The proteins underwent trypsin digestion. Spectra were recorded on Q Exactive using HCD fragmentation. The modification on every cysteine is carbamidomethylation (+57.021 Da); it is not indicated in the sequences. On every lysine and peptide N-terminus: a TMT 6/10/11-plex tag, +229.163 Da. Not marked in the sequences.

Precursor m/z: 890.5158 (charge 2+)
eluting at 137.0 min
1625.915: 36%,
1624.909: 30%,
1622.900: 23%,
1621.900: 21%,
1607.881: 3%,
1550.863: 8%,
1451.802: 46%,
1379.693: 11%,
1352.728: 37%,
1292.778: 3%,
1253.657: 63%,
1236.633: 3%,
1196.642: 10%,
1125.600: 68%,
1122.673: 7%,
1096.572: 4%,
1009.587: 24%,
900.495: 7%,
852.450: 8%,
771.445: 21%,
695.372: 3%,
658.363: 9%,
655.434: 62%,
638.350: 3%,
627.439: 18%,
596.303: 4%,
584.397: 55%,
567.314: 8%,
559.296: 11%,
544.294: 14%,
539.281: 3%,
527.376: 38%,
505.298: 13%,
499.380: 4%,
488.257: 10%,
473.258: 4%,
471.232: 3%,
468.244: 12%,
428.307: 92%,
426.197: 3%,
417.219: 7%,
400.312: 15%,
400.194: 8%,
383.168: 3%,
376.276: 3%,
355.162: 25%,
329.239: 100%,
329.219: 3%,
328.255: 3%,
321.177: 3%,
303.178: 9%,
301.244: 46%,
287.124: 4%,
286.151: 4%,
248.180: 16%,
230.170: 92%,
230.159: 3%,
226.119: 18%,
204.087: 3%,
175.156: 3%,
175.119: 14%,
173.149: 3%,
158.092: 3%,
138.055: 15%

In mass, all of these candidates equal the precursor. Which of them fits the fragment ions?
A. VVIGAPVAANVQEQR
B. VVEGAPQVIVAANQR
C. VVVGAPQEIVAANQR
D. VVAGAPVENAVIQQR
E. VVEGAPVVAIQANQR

C fits best. The b and y ions that match come to 6 for A, 14 for B, 21 for C, 6 for D and 9 for E.

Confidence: 0.99
Peak assignments: {"y1-NH3": 158.092, "y1": 175.119, "int. PQ": 226.119, "cleaved tag": 230.170, "y2-NH3": 286.151, "a1": 301.244, "y2": 303.178, "b1": 329.239, "int. PQE": 355.162, "y3-NH3": 400.194, "a2": 400.312, "y3": 417.219, "int. APQE": 426.197, "b2": 428.307, "int. PQEI": 468.244, "y4-NH3": 471.232, "y4": 488.257, "a3": 499.380, "b3": 527.376, "y5": 559.296, "int. PQEIV": 567.314, "b4": 584.397, "a5": 627.439, "int. PQEIVA": 638.350, "b5": 655.434, "y6": 658.363, "y7": 771.445, "y8": 900.495, "b8": 1009.587, "b9": 1122.673, "y10": 1125.600, "y11": 1196.642, "y12-NH3": 1236.633, "y12": 1253.657, "b11": 1292.778, "y13": 1352.728, "y14": 1451.802}